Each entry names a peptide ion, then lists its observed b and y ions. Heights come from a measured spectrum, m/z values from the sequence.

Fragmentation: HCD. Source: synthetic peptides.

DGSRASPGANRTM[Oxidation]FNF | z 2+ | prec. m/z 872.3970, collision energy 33
[1257.568,29] "y11"
[1170.536,88] "y10"
[913.412,59] "b10"
[831.382,323] "y6"
[814.884,1000] "y15++"
[799.369,265] "b9"
[789.858,88] "b15++"
[732.836,59] "b14++"
[728.332,29] "b8"
[585.772,59] "y10++"
[574.258,235] "b6"
[535.260,177] "b11++"
[487.226,88] "b5"
[427.198,29] "y3"
[416.189,177] "b4"
[280.129,88] "y2"
[260.088,29] "b3"
[166.086,29] "y1"

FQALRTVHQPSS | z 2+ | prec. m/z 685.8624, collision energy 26
[1095.591,70] "y10"
[1081.590,730] "b9"
[1024.553,20] "y9"
[953.532,330] "b8"
[911.469,20] "y8"
[816.473,130] "b7"
[755.368,10] "y7"
[717.404,20] "b6"
[633.341,200] "b11++"
[616.357,30] "b5"
[612.328,30] "y11++"
[589.825,70] "b10++"
[555.252,80] "y5"
[548.299,30] "y10++"
[541.299,960] "b9++"
[477.269,160] "b8++"
[418.193,150] "y4"
[347.171,30] "b3"
[290.135,1000] "y3"
[276.134,70] "b2"
[193.082,90] "y2"

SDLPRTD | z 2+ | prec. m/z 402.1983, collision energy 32
[716.357,60] "y6"
[601.330,270] "y5"
[488.246,1000] "y4"
[391.194,50] "y3"
[244.627,40] "y4++"
[203.066,170] "b2"

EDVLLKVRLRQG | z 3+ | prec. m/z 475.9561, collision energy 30
[648.909,250] "y11++"
[591.396,469] "y10++"
[541.861,1000] "y9++"
[485.319,896] "y8++"
[428.777,375] "y7++"
[364.730,62] "y6++"
[344.145,31] "b3"
[245.077,135] "b2"

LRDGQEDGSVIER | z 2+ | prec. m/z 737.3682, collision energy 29
[1299.618,430] "b12"
[1204.544,380] "y11"
[1170.575,190] "b11"
[1089.517,290] "y10"
[1057.491,310] "b10"
[1032.496,30] "y9"
[958.422,40] "b9"
[904.437,120] "y8"
[814.369,1000] "b7"
[775.394,220] "y7"
[699.342,180] "b6"
[680.826,40] "y12++"
[660.367,1000] "y6"
[516.314,30] "y4"
[479.715,30] "b9++"
[385.219,250] "b3"
[304.162,90] "y2"
[270.192,130] "b2"
[175.119,570] "y1"

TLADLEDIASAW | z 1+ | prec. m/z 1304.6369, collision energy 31
[942.478,90] "b9"
[871.441,310] "b8"
[758.357,1000] "b7"
[643.330,310] "b6"
[514.287,430] "b5"
[401.203,670] "b4"
[286.176,130] "b3"
[215.139,270] "b2"

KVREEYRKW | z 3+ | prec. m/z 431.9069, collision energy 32
[910.442,20] "y6"
[781.399,10] "y5"
[652.357,40] "y4"
[642.357,20] "b5"
[583.309,1000] "y8++"
[545.312,60] "b8++"
[533.775,140] "y7++"
[489.293,20] "y3"
[481.264,150] "b7++"
[333.192,20] "y2"
[326.682,80] "y4++"
[205.097,30] "y1"

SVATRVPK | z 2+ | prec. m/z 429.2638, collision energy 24
[671.420,1000] "y6"
[614.362,160] "b6"
[600.383,170] "y5"
[515.294,50] "b5"
[499.335,20] "y4"
[385.748,90] "y7++"
[356.211,10] "b7++"
[343.234,10] "y3"
[336.214,160] "y6++"
[307.685,20] "b6++"
[258.145,50] "b3"
[244.166,140] "y2"
[187.108,300] "b2"
[147.113,110] "y1"

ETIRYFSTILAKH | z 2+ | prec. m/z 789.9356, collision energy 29
[1423.794,540] "b12"
[1295.699,390] "b11"
[1224.662,230] "b10"
[1111.578,210] "b9"
[1079.588,10] "y9"
[998.494,100] "b8"
[897.446,10] "b7"
[810.414,20] "b6"
[769.457,20] "y7"
[725.414,30] "y12++"
[712.401,20] "b12++"
[612.835,20] "b10++"
[556.293,20] "b9++"
[500.283,20] "b4"
[499.751,20] "b8++"
[468.293,50] "y4"
[355.209,90] "y3"
[284.172,150] "y2"
[156.077,1000] "y1"

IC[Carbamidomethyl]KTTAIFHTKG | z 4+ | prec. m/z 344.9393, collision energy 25
[773.430,70] "y7"
[702.393,100] "y6"
[675.349,140] "b6"
[589.309,360] "y5"
[552.314,20] "y10++"
[488.267,100] "y9++"
[442.241,280] "y4"
[437.743,50] "y8++"
[421.889,1000] "y11+++"
[387.219,100] "y7++"
[368.545,40] "y10+++"
[351.700,100] "y6++"
[305.182,160] "y3"
[295.158,180] "y5++"
[274.122,20] "b2"
[221.624,100] "y4++"
[204.134,40] "y2"